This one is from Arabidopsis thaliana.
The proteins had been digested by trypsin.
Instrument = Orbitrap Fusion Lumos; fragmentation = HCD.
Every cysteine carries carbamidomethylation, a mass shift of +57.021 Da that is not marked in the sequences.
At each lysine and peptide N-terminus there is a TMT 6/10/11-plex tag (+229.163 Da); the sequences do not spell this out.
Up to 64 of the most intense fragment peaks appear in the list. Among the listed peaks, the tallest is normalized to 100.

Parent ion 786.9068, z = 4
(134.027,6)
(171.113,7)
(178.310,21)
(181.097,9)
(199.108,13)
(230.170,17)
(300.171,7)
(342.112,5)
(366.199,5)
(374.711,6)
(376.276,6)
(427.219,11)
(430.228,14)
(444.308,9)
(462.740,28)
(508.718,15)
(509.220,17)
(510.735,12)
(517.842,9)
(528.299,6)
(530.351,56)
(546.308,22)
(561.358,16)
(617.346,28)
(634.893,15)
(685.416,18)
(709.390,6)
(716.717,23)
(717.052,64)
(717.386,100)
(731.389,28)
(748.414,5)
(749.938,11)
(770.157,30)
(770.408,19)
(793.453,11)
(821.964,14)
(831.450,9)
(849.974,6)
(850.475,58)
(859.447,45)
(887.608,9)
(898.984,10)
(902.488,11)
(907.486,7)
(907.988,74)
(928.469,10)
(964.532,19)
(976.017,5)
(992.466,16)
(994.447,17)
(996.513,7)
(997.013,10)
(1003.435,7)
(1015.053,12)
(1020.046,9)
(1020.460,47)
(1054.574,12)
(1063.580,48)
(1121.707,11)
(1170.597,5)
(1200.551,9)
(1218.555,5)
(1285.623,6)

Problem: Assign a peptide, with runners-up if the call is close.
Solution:
1) GTGTANQCPTIDGGSETFSFKPGK (90%)

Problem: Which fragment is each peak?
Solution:
  171.113 internal PT-CO
  181.097 internal PT-H2O
  199.108 internal PT
  230.170 whole tag
  376.276 y1
  427.219 internal PTID
  444.308 y4 2+
  517.842 y5 2+
  528.299 b4-H2O
  530.351 y3
  546.308 b4
  561.358 y6 2+
  617.346 b5
  634.893 y7 2+
  685.416 y8 2+
  709.390 y16 3+
  731.389 b6
  749.938 y9 2+
  793.453 y10 2+
  821.964 y11 2+
  831.450 a7
  850.475 y12 2+
  859.447 b7
  887.608 y4
  898.984 y13-H2O 2+
  907.988 y13 2+
  964.532 y14 2+
  1015.053 y15 2+
  1054.574 y16-H2O 2+
  1063.580 y16 2+
  1121.707 y6
  1200.551 b10-NH3

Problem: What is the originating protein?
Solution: Oxygen-evolving enhancer protein 1-1, chloroplastic (PSBO1, P23321), residues 107 to 130.